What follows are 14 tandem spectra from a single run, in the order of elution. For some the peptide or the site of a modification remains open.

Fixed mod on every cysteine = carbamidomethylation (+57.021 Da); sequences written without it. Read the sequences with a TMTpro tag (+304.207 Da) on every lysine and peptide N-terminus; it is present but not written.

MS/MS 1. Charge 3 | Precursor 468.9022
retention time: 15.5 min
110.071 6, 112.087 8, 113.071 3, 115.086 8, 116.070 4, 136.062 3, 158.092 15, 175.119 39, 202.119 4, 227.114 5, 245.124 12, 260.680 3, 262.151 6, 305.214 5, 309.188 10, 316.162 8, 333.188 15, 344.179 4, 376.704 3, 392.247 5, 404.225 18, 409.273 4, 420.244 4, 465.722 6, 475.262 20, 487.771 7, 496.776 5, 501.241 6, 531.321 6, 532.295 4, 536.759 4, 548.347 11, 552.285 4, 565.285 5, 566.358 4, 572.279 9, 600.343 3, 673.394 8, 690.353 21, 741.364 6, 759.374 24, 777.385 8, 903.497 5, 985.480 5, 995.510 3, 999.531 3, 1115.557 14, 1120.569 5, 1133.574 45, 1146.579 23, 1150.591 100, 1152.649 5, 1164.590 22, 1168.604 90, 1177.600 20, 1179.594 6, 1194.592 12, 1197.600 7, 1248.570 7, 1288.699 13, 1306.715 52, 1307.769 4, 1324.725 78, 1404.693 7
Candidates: {"SRS(+79.97)TNAAASR": "98%"}
Elemental formula: C46[13C]7H95N18[15N]2O22P
Calculated monoisotopic mass: 1403.6843 Da
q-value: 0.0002
Taxon: Mus musculus
Labelled peaks: y1 175.119; y8-H3PO4 759.374; y7 690.353; y5 475.262; y4 404.225; y3 333.188; y1-NH3 158.092; y2-NH3 245.124; b2 548.347; b3-H3PO4^2 309.188; b8^2 572.279; imm. R-NH3 112.087; y3-NH3 316.162; b7-H3PO4^2 487.771; precursor 1404.693; b5^2 465.722; y2 262.151; b6^2 501.241; b2-NH3 531.321; b6-H3PO4 903.497; b1 392.247; cleaved tag 305.214; b7^2 536.759

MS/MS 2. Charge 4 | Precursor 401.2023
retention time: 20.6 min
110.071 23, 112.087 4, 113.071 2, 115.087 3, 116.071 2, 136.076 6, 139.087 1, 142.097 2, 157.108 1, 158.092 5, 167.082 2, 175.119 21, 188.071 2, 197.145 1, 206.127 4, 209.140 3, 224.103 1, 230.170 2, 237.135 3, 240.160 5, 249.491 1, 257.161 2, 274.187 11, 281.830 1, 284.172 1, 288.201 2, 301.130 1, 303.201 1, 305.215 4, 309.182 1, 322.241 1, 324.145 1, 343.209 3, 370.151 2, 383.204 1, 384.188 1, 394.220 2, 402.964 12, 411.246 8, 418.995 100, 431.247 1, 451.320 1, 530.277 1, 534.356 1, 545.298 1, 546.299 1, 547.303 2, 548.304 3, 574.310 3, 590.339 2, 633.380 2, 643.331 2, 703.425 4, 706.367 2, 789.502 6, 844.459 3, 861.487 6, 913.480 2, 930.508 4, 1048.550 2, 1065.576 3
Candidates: {"RREDS(+79.97)YHVR": "99%"}
Elemental formula: C58[13C]7H106N21[15N]2O22P
Calculated monoisotopic mass: 1600.7796 Da
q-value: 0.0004
Labelled peaks: imm. H 110.071; y1 175.119; y2 274.187; y3 411.246; b4 861.487; imm. Y 136.076; y1-NH3 158.092; cleaved tag 305.215; y3^2 206.127; b5-H3PO4 930.508; imm. R-NH3 112.087; b4-NH3 844.459; y4 574.310; y5-H3PO4 643.331; y3-NH3 394.220; y2-NH3 257.161; b4^2 431.247; y1-H2O 157.108; b3^3 249.491

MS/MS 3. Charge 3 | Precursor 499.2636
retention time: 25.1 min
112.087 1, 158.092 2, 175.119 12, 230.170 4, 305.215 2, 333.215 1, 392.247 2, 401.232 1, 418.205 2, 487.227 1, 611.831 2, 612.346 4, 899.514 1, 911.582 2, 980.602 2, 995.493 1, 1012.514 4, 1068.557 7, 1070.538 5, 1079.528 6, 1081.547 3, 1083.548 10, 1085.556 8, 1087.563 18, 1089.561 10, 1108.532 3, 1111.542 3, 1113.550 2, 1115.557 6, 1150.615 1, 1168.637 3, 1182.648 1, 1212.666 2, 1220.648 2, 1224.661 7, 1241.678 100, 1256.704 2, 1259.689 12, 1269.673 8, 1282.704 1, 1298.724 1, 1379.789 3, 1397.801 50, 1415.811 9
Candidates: {"SSKS(+79.97)QDR": "90%"}
Elemental formula: C46[13C]14H105N14[15N]4O23P
Calculated monoisotopic mass: 1494.7689 Da
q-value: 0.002
Taxon: Mus musculus
Labelled peaks: y1 175.119; b6-H3PO4^2 612.346; b3 911.582; y3 418.205; cleaved tag 305.215; b4-H3PO4 980.602; b1 392.247; y1-NH3 158.092; imm. R-NH3 112.087; y4-H3PO4 487.227

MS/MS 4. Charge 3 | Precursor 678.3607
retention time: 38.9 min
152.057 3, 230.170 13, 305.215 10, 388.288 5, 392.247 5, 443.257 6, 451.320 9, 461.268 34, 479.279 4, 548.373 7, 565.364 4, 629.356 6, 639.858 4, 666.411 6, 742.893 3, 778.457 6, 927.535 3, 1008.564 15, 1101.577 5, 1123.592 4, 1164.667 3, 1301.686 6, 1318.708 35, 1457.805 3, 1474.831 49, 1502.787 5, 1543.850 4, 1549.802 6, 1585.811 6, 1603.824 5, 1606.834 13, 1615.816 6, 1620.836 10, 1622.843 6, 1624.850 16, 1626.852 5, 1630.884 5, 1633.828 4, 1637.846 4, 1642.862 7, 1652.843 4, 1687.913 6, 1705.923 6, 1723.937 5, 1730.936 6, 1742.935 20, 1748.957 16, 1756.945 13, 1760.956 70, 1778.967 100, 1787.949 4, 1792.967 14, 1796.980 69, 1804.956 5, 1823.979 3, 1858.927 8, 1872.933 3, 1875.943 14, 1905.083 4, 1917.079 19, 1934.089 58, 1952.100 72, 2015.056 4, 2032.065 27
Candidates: {"SS(+79.97)PVNRPSSATNK": "99%"}
Elemental formula: C70[13C]14H144N21[15N]4O30P
Calculated monoisotopic mass: 2032.0600 Da
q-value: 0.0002
Taxon: Mus musculus
Labelled peaks: y11 1474.831; b2-H3PO4 461.268; y7 1008.564; cleaved tag 305.215; y1 451.320; y3 666.411; b1 392.247; y9^2 639.858; y12-H3PO4 1543.850; y2 565.364; b12-H3PO4^2 742.893; b6-H3PO4 927.535; y8 1164.667; y11-NH3 1457.805

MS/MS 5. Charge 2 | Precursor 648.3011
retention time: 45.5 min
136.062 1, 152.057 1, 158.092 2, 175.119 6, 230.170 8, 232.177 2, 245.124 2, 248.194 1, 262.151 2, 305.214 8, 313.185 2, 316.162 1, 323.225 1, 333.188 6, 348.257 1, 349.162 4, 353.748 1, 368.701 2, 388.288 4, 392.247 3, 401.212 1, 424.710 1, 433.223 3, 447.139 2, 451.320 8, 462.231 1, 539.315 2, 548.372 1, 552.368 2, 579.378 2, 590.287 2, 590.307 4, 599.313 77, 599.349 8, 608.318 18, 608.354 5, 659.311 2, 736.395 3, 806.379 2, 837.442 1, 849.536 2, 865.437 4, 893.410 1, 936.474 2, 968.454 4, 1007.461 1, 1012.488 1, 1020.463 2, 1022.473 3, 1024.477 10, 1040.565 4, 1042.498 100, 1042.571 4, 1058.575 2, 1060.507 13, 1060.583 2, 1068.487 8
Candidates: {"SFS(+79.97)QEASR": "99%"}
Elemental formula: C45[13C]7H84N13[15N]2O21P
Calculated monoisotopic mass: 1294.5879 Da
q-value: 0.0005
Taxon: Mus musculus
Labelled peaks: precursor-H3PO4^2 599.313; cleaved tag 305.214; y3 333.188; y1 175.119; b5-H3PO4 865.437; b1 392.247; b4-H3PO4 736.395; b6-H3PO4 936.474; y7-H3PO4 806.379; y2-NH3 245.124; y2 262.151; y6-H3PO4 659.311; y5 590.287; b2 539.315; y1-NH3 158.092; y4 462.231; y3-NH3 316.162

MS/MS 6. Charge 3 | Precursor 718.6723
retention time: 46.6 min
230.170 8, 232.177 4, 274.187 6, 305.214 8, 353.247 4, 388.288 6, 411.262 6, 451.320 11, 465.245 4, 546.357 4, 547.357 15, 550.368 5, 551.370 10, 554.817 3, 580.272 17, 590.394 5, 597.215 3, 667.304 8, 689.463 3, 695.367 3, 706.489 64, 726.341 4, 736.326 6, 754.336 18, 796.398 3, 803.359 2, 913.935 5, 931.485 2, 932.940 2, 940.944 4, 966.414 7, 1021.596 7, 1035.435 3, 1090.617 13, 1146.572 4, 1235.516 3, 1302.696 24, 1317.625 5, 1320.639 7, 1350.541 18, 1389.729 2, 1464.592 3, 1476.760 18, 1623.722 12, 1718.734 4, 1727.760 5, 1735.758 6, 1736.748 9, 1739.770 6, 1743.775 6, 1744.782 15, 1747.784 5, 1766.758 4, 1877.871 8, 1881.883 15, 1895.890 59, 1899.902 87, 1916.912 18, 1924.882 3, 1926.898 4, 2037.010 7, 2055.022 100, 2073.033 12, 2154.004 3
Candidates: {"CDSSPDS(+79.97)AEDVRK": "99%"}
Elemental formula: C72[13C]14H143N20[15N]4O35PS
Calculated monoisotopic mass: 2152.9957 Da
Taxon: Bos taurus
Labelled peaks: y3 706.489; y9-H3PO4 1302.696; b4 754.336; y11-H3PO4 1476.760; b10-H3PO4 1350.541; b2 580.272; y7-H3PO4 1090.617; y1 451.320; cleaved tag 305.214; b3 667.304; b6 966.414; y6 1021.596; b4-H2O 736.326; y4^2 411.262; y2-NH3 590.394; b1 465.245; a4 726.341; b7-H3PO4 1035.435; y10-H3PO4^2 695.367; precursor 2154.004; y3-NH3 689.463; y12-H3PO4^2 796.398; b9-H3PO4 1235.516; y10-H3PO4 1389.729; b12-H3PO4^2 803.359

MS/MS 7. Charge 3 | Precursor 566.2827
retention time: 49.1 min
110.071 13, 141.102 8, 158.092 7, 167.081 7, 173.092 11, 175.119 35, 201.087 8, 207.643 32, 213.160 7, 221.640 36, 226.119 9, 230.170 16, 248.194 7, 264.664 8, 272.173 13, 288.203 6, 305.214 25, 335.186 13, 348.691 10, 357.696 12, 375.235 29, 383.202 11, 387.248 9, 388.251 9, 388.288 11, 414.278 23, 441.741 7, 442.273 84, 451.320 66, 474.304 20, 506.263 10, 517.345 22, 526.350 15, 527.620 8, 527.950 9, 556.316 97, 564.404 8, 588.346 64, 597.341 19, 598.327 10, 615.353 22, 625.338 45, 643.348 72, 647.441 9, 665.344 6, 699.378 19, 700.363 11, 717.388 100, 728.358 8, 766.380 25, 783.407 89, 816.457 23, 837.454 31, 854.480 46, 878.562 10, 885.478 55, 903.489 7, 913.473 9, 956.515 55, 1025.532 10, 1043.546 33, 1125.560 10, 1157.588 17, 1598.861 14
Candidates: {"HNSAS(+79.97)VENVSLR": "98%"}
Elemental formula: C61[13C]7H115N20[15N]2O26P
Calculated monoisotopic mass: 1695.8266 Da
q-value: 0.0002
Taxon: Mus musculus
Labelled peaks: y6 717.388; b2 556.316; b5-H3PO4 783.407; b1 442.273; b3 643.348; y5 588.346; y9-H3PO4 956.515; y8-H3PO4 885.478; b3-H2O 625.338; b1^2 221.640; y1 175.119; y10-H3PO4 1043.546; y3 375.235; cleaved tag 305.214; y7 816.457; a1 414.278; a3 615.353; y4 474.304; y6-H2O 699.378; y11-H3PO4 1157.588; imm. H 110.071; b4^2 357.696; y6-NH3 700.363; b8-H3PO4 1125.560; b7-H3PO4^2 506.263; b4-H2O^2 348.691; b6-H3PO4^2 441.741; y1-NH3 158.092; y2 288.203

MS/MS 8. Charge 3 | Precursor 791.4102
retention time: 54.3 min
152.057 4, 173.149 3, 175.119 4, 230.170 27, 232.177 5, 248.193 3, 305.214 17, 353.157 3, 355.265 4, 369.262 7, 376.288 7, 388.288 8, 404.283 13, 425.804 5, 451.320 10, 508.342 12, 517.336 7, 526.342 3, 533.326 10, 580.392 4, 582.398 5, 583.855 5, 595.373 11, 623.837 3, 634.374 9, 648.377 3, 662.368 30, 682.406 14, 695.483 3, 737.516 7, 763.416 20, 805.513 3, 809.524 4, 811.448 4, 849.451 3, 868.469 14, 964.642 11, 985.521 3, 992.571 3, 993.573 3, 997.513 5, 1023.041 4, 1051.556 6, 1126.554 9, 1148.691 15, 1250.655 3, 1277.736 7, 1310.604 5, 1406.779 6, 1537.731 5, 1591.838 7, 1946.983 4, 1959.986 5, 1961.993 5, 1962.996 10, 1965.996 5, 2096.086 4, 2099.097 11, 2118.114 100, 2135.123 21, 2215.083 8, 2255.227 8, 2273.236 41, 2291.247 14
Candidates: {"KLNS(+79.97)DEEGESSGK": "99%"}
Elemental formula: C78[13C]21H166N19[15N]6O38P
Calculated monoisotopic mass: 2371.2090 Da
Taxon: Mus musculus
Labelled peaks: cleaved tag 305.214; b5-H3PO4 1148.691; y6 868.469; y4 682.406; y2 508.342; y3 595.373; b3 964.642; y1 451.320; y8 1126.554; b4-H3PO4^2 517.336; b1^2 369.262; b6-H3PO4 1277.736; b1 737.516; b7-H3PO4 1406.779; y12-H3PO4 1537.731; y7 997.513; b2^2 425.804; y10-H3PO4 1310.604; y5 811.448; b5^2 623.837

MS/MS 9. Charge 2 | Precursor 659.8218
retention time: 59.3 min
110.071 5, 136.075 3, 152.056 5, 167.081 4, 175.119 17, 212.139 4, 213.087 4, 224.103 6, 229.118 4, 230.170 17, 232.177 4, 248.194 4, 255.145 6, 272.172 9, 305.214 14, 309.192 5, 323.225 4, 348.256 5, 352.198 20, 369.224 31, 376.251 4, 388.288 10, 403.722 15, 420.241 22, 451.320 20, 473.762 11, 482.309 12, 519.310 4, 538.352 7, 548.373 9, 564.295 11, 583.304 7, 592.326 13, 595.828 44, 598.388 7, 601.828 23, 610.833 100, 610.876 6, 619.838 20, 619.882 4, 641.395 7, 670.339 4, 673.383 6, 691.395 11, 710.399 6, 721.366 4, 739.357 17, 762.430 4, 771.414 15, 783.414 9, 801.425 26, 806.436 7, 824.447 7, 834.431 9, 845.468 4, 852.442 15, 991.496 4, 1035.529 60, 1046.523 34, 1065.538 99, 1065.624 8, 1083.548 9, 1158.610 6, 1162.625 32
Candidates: {"DYSS(+79.97)LPPR": "95%", "DYS(+79.97)SLPPR": "5%"}
Positional isomers that this scan does not fully resolve.
Elemental formula: C49[13C]7H89N12[15N]2O20P
Calculated monoisotopic mass: 1317.6291 Da
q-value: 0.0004
Taxon: Mus musculus
Labelled peaks for the first candidate: precursor-H3PO4^2 610.833; y3 369.224; y7-H3PO4 801.425; b1 420.241; y3-NH3 352.198; b4-H3PO4 739.357; y1 175.119; b5-H3PO4 852.442; cleaved tag 305.214; y4 482.309; y2 272.172; b2 583.304; y2-NH3 255.145; b3 670.339; imm. Y 136.075

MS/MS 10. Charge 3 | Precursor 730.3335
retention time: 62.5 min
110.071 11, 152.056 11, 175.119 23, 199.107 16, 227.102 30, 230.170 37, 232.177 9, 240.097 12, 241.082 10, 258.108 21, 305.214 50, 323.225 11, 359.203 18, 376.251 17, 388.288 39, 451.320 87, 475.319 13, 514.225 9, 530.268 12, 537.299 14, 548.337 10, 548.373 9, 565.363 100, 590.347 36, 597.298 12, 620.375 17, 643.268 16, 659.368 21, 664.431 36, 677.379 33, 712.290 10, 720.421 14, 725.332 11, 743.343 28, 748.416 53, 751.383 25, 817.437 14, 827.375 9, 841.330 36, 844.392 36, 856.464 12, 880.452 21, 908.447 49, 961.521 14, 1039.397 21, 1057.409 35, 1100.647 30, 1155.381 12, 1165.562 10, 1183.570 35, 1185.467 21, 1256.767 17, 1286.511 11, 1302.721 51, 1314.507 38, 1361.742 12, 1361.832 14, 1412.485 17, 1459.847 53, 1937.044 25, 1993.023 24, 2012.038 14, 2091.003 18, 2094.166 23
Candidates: {"AVDSACPELTGSS(+79.97)GGPGSR": "75%", "AVDSACPELTGS(+79.97)SGGPGSR": "20%"}
Positional isomers that this scan does not fully resolve.
Taxon: Mus musculus
Labelled peaks for the first candidate: b5 748.416; cleaved tag 305.214; b6 908.447; y10-H3PO4 844.392; b3 590.347; y13-H3PO4 1183.570; b4 677.379; y9-H3PO4 743.343; y1 175.119; a6 880.452; b4-H2O 659.368; b1 376.251; a5 720.421; b2 475.319; y6 530.268; y14-H2O^2 712.290

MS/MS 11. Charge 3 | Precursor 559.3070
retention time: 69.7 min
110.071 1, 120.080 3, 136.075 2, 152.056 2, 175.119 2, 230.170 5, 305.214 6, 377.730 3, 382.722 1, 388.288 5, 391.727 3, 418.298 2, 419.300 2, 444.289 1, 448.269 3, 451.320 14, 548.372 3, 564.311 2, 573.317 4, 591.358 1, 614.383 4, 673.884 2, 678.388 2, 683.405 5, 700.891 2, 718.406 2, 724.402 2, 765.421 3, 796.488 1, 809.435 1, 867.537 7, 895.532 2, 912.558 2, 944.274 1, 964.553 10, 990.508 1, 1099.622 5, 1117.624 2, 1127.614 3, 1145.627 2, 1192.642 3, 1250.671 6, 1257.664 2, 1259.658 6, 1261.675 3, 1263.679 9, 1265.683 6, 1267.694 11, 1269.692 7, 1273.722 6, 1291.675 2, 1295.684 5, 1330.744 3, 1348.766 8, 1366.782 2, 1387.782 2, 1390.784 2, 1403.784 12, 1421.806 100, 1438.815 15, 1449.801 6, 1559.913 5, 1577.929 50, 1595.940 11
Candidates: {"RFSSLS(+79.97)YK": "90%"}
Elemental formula: C61[13C]14H121N14[15N]4O22P
Calculated monoisotopic mass: 1674.8992 Da
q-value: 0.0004
Taxon: Mus musculus
Labelled peaks: y1 451.320; b6-H3PO4 964.553; a5 867.537; cleaved tag 305.214; y3-H3PO4 683.405; y2 614.383; b4^2 391.727; b4-NH3 765.421; imm. F 120.080; b7-H3PO4 1127.614; b5^2 448.269; b7-H3PO4^2 564.311; imm. Y 136.075; y7-H3PO4 1117.624; b3-NH3 678.388; b5 895.532; b2-NH3 591.358; y4-H3PO4 796.488; b4-H2O^2 382.722

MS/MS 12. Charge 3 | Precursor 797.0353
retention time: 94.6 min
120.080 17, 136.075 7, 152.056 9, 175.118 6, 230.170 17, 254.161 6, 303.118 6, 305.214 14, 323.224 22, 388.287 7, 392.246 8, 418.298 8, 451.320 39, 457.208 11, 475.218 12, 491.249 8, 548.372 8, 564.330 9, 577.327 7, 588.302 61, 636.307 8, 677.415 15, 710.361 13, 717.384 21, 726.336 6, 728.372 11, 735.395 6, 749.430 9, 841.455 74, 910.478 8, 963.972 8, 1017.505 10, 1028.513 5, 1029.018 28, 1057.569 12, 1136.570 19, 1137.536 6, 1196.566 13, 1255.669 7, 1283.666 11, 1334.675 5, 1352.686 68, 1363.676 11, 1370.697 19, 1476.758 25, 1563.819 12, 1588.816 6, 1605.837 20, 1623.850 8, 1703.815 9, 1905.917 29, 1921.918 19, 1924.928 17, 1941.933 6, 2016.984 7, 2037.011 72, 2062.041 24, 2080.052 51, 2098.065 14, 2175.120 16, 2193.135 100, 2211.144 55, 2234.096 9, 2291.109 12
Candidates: {"SGQAS(+79.97)PSRPES(+79.97)PRPPFDL": "70%", "SGQASPS(+79.97)RPES(+79.97)PRPPFDL": "20%"}
Positional isomers that this scan does not fully resolve.
Labelled peaks for the first candidate: y7 841.455; y5 588.302; y13-H3PO4 1476.758; b5-H3PO4 717.384; y10-H3PO4 1136.570; imm. F 120.080; cleaved tag 305.214; int PRPPFD 710.361; b8-H3PO4 1057.569; b10-H3PO4 1283.666; int PPFD 457.208; b13-H3PO4 1703.815; y8-H3PO4 910.478; b1 392.246; y4 491.249; b3 577.327; b8-H2O 1137.536

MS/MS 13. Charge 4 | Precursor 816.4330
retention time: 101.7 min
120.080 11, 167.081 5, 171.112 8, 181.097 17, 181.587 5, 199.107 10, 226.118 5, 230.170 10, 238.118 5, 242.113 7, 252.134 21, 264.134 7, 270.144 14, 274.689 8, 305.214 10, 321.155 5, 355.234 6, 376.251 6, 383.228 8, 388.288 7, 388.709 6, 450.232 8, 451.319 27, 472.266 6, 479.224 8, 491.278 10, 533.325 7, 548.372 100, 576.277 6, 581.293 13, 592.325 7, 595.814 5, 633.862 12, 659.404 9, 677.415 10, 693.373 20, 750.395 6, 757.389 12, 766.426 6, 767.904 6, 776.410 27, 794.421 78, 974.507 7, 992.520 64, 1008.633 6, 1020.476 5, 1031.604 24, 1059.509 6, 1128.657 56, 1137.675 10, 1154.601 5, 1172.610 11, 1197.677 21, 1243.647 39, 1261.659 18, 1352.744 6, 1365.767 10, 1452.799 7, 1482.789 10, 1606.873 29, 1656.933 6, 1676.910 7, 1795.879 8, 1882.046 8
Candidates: {"ADTTTPTPTAILAPGSPAS(+79.97)PPGSLEPK": "85%", "ADTTTPTPTAILAPGS(+79.97)PASPPGSLEPK": "15%"}
Positional isomers that this scan does not fully resolve.
Elemental formula: C129[13C]14H235N30[15N]4O49P
Calculated monoisotopic mass: 3261.7031 Da
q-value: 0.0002
Taxon: Mus musculus
Labelled peaks for the first candidate: y2 548.372; b5 794.421; b7 992.520; y8 1128.657; b10-H2O 1243.647; y14-H3PO4 1606.873; y1 451.319; b5-H2O 776.410; y7 1031.604; y9-H3PO4 1197.677; int PPG 252.134; b4 693.373; b10 1261.659; int TP-H2O 181.097; int PTA 270.144; int PPGSLE 581.293; b9-H2O 1172.610; y3 677.415; y11-H3PO4 1365.767; cleaved tag 305.214; b2 491.278; int TP 199.107; y3-H2O 659.404; int PTAI 383.228; y2^2 274.689; int TP-CO 171.112; b7-H2O 974.507; int PGS 242.113; y12-H3PO4 1452.799; b3 592.325; b1 376.251; a5 766.426; int APG 226.118

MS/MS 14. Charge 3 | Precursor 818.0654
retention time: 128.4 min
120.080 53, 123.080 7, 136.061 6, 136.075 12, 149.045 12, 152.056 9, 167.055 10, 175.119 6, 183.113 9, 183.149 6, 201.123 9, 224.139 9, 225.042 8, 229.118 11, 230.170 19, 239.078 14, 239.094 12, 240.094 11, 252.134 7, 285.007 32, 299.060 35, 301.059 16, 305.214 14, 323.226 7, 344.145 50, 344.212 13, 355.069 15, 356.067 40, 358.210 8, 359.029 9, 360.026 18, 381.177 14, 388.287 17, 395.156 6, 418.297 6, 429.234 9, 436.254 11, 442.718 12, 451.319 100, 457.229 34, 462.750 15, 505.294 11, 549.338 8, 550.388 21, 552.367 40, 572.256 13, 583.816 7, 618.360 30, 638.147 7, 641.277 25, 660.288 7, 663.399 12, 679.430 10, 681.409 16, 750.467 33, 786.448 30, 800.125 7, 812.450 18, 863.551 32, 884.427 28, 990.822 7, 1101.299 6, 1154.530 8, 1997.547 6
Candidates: {"MLS(+79.97)PASS(+79.97)LELFMETK": "65%", "MLS(+79.97)PAS(+79.97)SLELFMETK": "30%"}
Positional isomers that this scan does not fully resolve.
Taxon: Mus musculus
Labelled peaks for the first candidate: y1 451.319; imm. F 120.080; y2 552.367; b3-H3PO4 618.360; b5-H3PO4 786.448; b5 884.427; y4 812.450; y3 681.409; cleaved tag 305.214; y3-H2O 663.399; b1 436.254; b2 549.338

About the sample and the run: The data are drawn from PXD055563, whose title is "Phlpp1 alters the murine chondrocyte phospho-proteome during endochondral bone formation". Sampled organism(s): Mus musculus. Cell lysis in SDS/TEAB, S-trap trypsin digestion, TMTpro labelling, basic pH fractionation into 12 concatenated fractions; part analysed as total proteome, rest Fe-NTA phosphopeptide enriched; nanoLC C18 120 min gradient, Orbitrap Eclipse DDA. Conditions of this sample: material: chondrocytes; extract: phosphopeptide enriched (Fe-NTA); fraction: 10. The sample was digested using trypsin.